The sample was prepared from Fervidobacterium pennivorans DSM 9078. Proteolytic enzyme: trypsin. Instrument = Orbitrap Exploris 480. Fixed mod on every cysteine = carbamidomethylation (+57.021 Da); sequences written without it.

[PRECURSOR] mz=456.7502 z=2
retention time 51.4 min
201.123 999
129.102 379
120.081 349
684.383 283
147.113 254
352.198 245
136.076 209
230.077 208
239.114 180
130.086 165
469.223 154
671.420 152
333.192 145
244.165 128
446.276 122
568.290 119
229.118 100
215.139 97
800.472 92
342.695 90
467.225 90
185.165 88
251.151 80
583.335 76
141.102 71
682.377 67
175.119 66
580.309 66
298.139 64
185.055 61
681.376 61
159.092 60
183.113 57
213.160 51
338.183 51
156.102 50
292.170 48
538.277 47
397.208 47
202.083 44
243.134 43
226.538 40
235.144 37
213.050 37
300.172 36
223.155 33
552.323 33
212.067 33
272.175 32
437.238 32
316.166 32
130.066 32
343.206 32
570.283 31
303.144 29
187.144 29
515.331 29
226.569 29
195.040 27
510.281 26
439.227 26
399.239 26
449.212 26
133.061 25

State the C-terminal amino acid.
Lysine, i.e. K.

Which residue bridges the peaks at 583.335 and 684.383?
The residue matching the gap of 101.048 is threonine (T), residue mass 101.048.

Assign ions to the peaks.
ion	m/z
y1-H2O	129.102
y1-NH3	130.086
y1	147.113
imm(W)	159.092
a2	201.123
b2	229.118
y4++	292.170
y2-NH3	316.166
y2	333.192
y5++	342.695
int. ITH	352.198
y6++	399.239
a4	439.227
y3	446.276
b4-H2O	449.212
b4	467.225
int. THLW	538.277
b5	580.309
y4	583.335
y5	684.383

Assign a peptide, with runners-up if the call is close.
DITHLWK, probability 0.99

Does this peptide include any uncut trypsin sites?
No missed sites.

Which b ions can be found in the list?
b2, b4 and b5.

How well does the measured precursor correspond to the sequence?
Taking 456.7505 as the calculated m/z, the error equals -0.7 ppm.